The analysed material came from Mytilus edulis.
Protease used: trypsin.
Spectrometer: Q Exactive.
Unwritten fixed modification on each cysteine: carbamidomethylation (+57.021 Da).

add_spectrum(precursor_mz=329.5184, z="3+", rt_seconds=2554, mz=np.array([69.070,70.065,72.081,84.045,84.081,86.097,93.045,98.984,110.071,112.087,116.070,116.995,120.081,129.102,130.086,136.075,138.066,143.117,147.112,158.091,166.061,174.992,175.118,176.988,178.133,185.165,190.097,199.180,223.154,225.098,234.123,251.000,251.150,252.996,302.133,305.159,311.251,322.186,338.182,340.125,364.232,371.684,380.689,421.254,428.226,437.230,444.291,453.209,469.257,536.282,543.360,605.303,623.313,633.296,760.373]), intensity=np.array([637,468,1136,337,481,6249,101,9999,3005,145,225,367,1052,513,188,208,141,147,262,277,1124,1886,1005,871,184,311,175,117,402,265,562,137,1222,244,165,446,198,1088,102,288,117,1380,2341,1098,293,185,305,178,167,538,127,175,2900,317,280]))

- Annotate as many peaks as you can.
  175.118 [y1], 322.186 [y2], 421.254 [y3], 536.282 [y4], 623.313 [y5], 760.373 [y6], 380.689 [y6++], 437.230 [y7++], 364.232 [b3], 158.091 [y1-NH3], 305.159 [y2-NH3], 605.303 [y5-H2O], 371.684 [y6-H2O++], 428.226 [y7-H2O++], 199.180 [a2], 223.154 [int IH-CO], 225.098 [int HS], 251.150 [int IH], 302.133 [int SDV], 338.182 [int IHS], 340.125 [int HSD], 453.209 [int IHSD], 72.081 [imm(V)], 86.097 [imm(L/I)], 110.071 [imm(H)], 112.087 [imm(R-NH3)], 120.081 [imm(F)]

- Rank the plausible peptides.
  IIHSDVFR
Match probability: 0.99